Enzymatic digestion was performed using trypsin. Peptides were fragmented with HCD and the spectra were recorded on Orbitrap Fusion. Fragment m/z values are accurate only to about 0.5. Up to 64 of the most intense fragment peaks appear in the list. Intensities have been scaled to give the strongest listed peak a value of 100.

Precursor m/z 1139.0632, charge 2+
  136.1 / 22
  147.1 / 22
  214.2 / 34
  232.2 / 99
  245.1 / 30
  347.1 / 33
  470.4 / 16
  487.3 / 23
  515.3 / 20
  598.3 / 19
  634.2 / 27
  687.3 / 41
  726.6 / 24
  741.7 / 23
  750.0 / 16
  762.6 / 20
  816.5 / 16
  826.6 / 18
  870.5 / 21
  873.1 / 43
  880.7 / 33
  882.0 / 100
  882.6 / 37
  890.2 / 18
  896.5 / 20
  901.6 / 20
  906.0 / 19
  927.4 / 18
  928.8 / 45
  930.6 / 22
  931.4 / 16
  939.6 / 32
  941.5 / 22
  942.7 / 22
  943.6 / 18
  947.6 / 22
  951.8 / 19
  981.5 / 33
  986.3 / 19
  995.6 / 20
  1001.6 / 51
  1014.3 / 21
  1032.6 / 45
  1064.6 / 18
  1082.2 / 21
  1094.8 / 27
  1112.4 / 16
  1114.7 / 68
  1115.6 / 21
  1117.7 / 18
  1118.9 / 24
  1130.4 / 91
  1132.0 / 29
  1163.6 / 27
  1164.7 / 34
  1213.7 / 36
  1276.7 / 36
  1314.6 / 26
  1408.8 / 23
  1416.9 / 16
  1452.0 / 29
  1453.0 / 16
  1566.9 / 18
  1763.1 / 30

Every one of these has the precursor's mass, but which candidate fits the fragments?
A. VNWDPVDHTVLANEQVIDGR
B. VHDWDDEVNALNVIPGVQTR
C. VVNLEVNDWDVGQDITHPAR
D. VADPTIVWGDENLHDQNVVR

VNWDPVDHTVLANEQVIDGR (A). Matched ions (b and y): 22 for A, 3 for B, 0 for C and 5 for D.

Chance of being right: 99%
Assigned peaks: 232.2 y2+ +GR; 347.1 y3+ +D; 687.3 y6+ +QVI; 816.5 y7+ +E; 930.6 y8+ +N; 1001.6 y9+ +A; 1114.7 y10+ +L; 1213.7 y11+ +V; 1314.6 y12+ +T; 1452.0 y13+ +H; 726.6 y13++; 1566.9 y14+ +D; 1763.1 y16+ +PV; 882.0 y16++; 939.6 y17++ +D; 1032.6 y18++ +W; 214.2 b2+ +VN; 515.3 b4+ +WD; 826.6 b7+ +PVD; 1064.6 b9+ +HT; 1163.6 b10+ +V; 1276.7 b11+ +L; 487.3 a4+; 1130.4 p-H2O++; 1115.6 y10+ iso1; 1453.0 y13+ iso1